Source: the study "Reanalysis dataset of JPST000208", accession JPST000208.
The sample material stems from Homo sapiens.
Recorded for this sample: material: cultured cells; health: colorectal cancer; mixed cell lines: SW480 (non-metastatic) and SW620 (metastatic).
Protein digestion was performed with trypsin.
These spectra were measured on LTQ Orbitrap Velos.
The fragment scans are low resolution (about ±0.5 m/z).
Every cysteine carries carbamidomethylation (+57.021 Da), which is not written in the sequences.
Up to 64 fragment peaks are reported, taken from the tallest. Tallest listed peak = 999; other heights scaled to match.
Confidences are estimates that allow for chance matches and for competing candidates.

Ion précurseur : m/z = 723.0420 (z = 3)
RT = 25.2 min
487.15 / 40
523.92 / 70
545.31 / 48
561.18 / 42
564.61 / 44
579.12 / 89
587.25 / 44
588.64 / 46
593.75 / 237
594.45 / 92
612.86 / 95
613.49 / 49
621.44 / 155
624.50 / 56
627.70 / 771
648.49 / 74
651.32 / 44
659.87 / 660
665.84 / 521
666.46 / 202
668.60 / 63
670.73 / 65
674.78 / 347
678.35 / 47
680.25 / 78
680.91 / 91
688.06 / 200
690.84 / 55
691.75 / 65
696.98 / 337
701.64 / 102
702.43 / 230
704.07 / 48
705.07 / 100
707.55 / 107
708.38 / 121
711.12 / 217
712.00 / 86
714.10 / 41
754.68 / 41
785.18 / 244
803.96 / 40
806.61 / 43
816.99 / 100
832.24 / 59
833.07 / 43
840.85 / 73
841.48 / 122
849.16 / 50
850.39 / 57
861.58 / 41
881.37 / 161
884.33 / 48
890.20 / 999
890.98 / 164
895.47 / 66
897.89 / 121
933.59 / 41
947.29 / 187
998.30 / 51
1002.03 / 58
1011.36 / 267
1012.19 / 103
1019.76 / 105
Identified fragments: 895.47: y7 | 624.50: y11++ | 659.87: y12++ +A | 785.18: y14++ +HL | 890.20: y16++ +PL | 665.84: y18+++ +DT | 897.89: b17++ | 947.29: b18++ +V | 1011.36: b19++ +Q | 674.78: b19+++ | 627.70: y17+++ or b13-H2O++
What it could be:
* GDDTPLHLAASHGHRDIVQK, probability 99%
Formula: C92H147N31O30; Calculated mass: 2166.0930 Da; Share of listed intensity explained: 47%; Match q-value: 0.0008; Source protein: Scaffold protein ILK (ILK, Q13418); Position in protein: 66-85; Protein's organism: Homo sapiens